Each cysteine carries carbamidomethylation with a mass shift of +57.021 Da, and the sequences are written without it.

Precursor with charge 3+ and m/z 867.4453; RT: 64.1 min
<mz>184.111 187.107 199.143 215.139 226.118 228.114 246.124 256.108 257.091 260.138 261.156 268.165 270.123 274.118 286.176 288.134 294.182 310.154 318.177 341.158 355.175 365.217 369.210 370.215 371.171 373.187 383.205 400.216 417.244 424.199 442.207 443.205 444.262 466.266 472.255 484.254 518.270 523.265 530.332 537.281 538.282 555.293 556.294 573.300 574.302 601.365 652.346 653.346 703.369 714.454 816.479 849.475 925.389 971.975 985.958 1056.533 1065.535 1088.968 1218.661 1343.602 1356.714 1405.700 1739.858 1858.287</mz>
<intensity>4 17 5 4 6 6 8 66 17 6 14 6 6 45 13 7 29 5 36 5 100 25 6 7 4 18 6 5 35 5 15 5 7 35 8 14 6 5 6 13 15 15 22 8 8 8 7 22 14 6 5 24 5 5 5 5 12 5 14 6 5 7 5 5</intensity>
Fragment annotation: 261.156 y2; 318.177 y3; 417.244 y4; 530.332 y5; 601.365 y6; 714.454 y7; 1218.661 y11; 971.975 y18^2+; 274.118 b2; 373.187 b3; 472.255 b4; 400.216 y4-NH3; 1056.533 y20-NH3^2+; 256.108 b2-H2O; 355.175 b3-H2O; 246.124 a2; 444.262 a4; 187.107 int. SV; 199.143 int. VV; 215.139 int. TI; 268.165 int. SVV-H2O; 286.176 int. SVV
Best hit: WSVVSVDGLNTSHHEHTIAIVGNK
Confidence: fairly high, 90%
Other possibilities: nothing close
Modifications: none; Calculated monoisotopic mass: 2599.3143 Da; Mass error: -0.1 ppm; Bond coverage: 11 of 23; Source protein: Methionine aminopeptidase (map, P56102); Position in protein: 223-246; Organism: Helicobacter pylori; Precursor neutral mass: 2599.314 Da; Residues whose order the peaks leave open: W1-S2, S5-V6, D7-H13, H14-T17, N23-K24

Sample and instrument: Conditions of this sample: organism: Helicobacter pylori. The digesting enzyme was trypsin.